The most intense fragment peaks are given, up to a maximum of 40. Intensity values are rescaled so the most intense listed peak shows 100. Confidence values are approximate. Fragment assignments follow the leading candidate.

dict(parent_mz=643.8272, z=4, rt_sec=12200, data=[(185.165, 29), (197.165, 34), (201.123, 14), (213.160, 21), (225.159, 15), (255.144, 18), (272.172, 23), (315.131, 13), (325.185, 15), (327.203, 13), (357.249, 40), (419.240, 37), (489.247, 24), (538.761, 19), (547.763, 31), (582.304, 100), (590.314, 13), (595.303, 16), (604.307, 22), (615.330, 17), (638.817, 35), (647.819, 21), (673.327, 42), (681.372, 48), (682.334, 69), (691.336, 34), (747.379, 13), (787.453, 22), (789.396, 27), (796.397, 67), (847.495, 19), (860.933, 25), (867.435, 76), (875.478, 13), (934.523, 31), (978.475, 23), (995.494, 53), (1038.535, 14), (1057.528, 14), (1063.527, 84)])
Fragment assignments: y_2 (272.172) | y_3 (419.240) | y_4 (582.304) | y_5 (681.372) | y_6 (796.397) | y_7 (867.435) | y_8 (995.494) | b_10++ (547.763) | b_11++ (604.307) | b_12++ (647.819) | b_13++ (691.336) | b_15++ (789.396) | y_2-NH3 (255.144) | y_8-NH3 (978.475) | y_8-H2O++ (489.247) | b_2-NH3 (225.159) | b_10-H2O++ (538.761) | b_11-H2O++ (595.303) | b_12-H2O++ (638.817) | b_13-H2O++ (682.334) | int. SL (201.123) | int. QAD (315.131) | int. PVQ (325.185)
Rank 1: KLDDGHLNNSLSSPVQADVYFPR
Confidence: 0.99
Precursor mass error: +3.1 ppm | Organism: Homo sapiens | Order not shown by the fragments: K1-S10, P14-V15, P22-R23

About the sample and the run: Derived from Homo sapiens. Sample details: material: peripheral blood mononuclear cell nuclear extract; treatment: none (nuclear proteome); extract: nuclear extract, FASP digest; method: label-free, SAX fractionation; fraction: SAX pH 8. Peptides were fragmented with HCD.